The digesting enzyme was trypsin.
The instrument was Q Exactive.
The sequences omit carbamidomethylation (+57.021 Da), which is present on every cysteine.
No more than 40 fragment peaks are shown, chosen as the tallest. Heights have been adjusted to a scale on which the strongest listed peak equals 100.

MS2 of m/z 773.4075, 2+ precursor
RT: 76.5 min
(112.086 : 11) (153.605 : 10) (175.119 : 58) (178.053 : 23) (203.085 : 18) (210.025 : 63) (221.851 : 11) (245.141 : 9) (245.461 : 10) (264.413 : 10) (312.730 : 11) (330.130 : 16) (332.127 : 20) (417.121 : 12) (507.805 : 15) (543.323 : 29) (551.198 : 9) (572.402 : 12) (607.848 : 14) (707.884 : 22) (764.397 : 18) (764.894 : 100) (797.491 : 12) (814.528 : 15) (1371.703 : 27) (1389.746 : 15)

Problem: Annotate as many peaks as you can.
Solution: 175.119 y1 +R | 572.402 y4 +KLR | 814.528 y6 +LE | 507.805 y8++ +AE | 543.323 y9++ +A | 607.848 y10++ +E | 707.884 y12++ +AE | 203.085 b2 +MA | 332.127 b3 +E | 1371.703 b12 | 797.491 y6-NH3 | 764.397 precursor-H2O++ | 764.894 precursor-NH3++ | 330.130 int. AEE | 112.086 imm(R-NH3)

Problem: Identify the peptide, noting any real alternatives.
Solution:
* MAEEAAELEKLRR, near certain